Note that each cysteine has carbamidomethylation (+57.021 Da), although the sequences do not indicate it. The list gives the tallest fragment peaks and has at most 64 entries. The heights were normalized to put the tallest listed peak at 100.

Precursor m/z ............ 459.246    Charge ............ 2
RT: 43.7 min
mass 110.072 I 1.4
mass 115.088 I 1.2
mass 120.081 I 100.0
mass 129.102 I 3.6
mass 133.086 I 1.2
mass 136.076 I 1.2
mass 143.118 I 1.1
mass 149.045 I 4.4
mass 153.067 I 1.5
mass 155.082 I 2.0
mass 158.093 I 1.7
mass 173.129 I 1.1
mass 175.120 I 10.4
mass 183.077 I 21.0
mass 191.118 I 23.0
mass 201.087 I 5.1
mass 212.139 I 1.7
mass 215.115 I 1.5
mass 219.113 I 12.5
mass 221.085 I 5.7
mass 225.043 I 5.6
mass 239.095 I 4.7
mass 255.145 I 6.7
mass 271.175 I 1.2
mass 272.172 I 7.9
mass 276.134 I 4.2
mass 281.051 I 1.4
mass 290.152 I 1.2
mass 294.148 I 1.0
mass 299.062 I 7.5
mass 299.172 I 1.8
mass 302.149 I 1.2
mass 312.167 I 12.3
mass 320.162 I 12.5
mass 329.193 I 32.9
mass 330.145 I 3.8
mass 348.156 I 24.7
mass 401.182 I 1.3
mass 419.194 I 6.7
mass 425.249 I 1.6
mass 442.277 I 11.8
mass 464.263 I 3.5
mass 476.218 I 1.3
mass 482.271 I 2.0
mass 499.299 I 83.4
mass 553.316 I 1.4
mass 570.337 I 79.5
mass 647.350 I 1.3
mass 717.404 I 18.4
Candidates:
1) [+42.0106]-SAFAGLGPR (0.99)
PTMs: acetylation on the N-terminus
Chemical formula: C41H64N12O12
Calculated mass: 916.4767 Da
Intensity explained: 90%
Cleavages seen: 7 of 8
Organism: Homo sapiens
Ions assigned: 120.081 F immonium, 155.082 int(GP), 158.093 y1-NH3, 175.120 y1, 183.077 b2-H2O, 191.118 int(AF-CO), 201.087 b2, 219.113 int(AF), 255.145 y2-NH3, 272.172 y2, 276.134 int(FAG), 290.152 int(AFA), 299.172 int(AGLG), 312.167 y3-NH3, 320.162 a3, 329.193 y3, 330.145 b3-H2O, 348.156 b3, 401.182 b4-H2O, 419.194 b4, 425.249 y4-NH3, 442.277 y4, 476.218 b5, 482.271 y5-NH3, 499.299 y5, 570.337 y6, 717.404 y7

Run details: The analysed material came from Homo sapiens. Peptide fragmentation: HCD.